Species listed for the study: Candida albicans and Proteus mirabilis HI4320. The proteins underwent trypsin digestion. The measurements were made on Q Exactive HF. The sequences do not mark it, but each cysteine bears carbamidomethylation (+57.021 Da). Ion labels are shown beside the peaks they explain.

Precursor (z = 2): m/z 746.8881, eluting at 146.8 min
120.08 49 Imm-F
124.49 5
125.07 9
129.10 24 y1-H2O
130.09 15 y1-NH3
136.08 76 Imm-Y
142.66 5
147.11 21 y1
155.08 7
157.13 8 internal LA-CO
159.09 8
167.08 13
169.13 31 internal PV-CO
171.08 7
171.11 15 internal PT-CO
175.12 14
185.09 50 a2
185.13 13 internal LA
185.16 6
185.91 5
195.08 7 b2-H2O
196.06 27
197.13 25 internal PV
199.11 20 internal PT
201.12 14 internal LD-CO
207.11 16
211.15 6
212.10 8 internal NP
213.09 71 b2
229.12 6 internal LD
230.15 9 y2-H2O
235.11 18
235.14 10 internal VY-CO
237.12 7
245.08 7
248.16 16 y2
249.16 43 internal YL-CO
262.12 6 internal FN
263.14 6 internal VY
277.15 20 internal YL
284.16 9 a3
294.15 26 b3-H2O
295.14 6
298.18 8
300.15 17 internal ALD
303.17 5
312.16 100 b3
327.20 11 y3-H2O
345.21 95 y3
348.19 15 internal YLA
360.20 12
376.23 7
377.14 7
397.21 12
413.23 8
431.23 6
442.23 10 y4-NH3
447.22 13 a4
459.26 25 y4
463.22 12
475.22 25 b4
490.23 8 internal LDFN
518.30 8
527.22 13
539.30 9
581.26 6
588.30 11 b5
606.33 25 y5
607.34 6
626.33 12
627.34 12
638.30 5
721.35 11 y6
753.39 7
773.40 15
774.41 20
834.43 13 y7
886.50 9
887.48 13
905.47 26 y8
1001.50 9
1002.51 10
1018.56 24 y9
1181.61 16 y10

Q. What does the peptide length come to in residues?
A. It has 13 residues.

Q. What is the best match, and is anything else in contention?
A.
1. DPVYLALDFNPTK: high, 99%